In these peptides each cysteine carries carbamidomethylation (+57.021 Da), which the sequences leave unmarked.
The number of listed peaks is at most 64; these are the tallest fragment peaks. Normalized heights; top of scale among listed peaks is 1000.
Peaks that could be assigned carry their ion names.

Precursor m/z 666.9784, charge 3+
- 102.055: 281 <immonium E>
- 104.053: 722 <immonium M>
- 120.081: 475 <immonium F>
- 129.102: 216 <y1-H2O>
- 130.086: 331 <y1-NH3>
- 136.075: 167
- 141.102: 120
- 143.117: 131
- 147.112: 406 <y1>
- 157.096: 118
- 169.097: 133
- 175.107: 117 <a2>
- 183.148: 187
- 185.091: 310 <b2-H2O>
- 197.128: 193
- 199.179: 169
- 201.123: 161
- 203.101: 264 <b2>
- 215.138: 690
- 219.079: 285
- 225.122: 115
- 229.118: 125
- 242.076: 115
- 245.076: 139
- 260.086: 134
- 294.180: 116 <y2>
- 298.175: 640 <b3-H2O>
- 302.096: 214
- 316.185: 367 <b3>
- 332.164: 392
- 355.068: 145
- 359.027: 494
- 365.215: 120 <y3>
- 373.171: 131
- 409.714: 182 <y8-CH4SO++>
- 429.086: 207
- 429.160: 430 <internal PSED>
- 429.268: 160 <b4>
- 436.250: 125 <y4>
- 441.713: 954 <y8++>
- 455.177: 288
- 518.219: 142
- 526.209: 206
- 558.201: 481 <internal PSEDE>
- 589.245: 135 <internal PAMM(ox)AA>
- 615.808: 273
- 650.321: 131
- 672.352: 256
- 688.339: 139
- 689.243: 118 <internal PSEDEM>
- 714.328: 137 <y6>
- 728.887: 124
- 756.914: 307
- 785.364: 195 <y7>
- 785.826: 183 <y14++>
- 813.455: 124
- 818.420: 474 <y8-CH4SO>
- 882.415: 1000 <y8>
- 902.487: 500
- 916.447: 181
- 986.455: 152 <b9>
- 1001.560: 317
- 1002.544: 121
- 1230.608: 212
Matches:
* TTILPSEDEMPAMM(ox)AAFK [tentative, 60%]
* TTILPSEDEMPAM(ox)MAAFK [doubtful, 35%]
The doubt is over which residue is modified.
Species: Marchantia polymorpha
Measured neutral mass: 1997.913 Da

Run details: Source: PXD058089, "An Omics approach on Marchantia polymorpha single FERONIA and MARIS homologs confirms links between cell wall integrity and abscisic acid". Sample origin: Marchantia polymorpha. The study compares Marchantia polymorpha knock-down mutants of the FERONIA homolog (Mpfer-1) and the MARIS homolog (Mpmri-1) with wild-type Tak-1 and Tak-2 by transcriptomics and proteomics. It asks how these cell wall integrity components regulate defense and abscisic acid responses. Enzymatic digestion was performed using trypsin. Fragment spectra were generated by HCD and measured on Q Exactive Plus.